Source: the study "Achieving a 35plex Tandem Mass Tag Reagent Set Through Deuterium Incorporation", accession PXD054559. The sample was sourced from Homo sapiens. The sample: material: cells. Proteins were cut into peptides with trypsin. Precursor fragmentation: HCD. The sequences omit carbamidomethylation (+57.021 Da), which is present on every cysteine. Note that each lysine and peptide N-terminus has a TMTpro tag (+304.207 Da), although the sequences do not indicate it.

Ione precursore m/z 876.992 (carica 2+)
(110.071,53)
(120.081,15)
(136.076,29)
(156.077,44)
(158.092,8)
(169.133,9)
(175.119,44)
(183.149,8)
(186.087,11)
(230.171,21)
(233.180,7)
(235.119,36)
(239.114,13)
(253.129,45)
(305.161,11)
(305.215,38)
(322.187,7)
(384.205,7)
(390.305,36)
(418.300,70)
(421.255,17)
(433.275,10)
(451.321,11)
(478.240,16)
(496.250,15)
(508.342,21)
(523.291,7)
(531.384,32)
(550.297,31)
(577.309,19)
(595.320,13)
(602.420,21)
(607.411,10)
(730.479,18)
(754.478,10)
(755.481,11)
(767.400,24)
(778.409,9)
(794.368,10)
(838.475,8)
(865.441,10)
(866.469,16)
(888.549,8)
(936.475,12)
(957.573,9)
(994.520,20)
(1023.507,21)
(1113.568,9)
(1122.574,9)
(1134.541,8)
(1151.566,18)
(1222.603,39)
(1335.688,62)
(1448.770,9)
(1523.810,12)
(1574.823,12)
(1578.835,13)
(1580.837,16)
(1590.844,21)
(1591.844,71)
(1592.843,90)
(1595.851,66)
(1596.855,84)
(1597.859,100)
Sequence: ILAQSASVEEVFR
Est. probability: 99%
Calculated mass: 1751.9742 Da; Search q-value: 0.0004; Neutral mass: 1751.969 Da
Peaks accounted for: imm. F at 120.081, y1-NH3 at 158.092, y1 at 175.119, y2-NH3 at 305.161, whole tag at 305.215, y2 at 322.187, a1 at 390.305, b1 at 418.300, y3 at 421.255, b2 at 531.384, y4 at 550.297, b3 at 602.420, b4 at 730.479, y6 at 778.409, y7 at 865.441, b6 at 888.549, y8 at 936.475, b7-H2O at 957.573, y9 at 1023.507, y10-NH3 at 1134.541, y10 at 1151.566, y11 at 1222.603, y12 at 1335.688